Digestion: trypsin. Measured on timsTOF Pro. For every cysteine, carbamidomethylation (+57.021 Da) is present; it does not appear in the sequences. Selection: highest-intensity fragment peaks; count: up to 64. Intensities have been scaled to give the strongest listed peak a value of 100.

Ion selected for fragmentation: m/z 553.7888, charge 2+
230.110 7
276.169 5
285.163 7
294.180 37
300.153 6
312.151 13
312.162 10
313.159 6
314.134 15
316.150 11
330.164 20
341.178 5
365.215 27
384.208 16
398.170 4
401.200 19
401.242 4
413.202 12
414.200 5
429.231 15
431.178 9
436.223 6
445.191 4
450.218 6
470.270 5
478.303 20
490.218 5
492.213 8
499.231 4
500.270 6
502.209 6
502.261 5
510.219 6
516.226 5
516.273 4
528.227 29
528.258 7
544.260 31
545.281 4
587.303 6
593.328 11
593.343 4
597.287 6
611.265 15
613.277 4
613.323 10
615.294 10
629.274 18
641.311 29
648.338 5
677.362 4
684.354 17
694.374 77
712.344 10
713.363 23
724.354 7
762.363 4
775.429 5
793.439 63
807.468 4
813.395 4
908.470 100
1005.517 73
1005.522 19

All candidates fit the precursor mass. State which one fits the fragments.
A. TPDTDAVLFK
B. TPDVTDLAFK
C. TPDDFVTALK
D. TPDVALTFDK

Answer: B
The number of matched b and y ions is 6 for A, 12 for B, 4 for C and 6 for D.

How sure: very strong
Marked peaks: {"908.470": "y8", "694.374": "y6", "793.439": "y7", "294.180": "y2", "641.311": "PDVTDL internal", "528.227": "PDVTD internal", "365.215": "y3", "330.164": "TDL internal", "478.303": "y4", "401.200": "TDLA internal", "1005.522": "y9", "629.274": "b6", "429.231": "VTDL internal", "611.265": "b6-H2O", "314.134": "b3", "413.202": "b4", "593.328": "y5", "316.150": "DVT internal", "431.178": "DVTD internal", "724.354": "b7-H2O", "300.153": "DLA internal", "276.169": "y2-H2O", "775.429": "y7-H2O", "813.395": "b8", "545.281": "parent-NH3++"}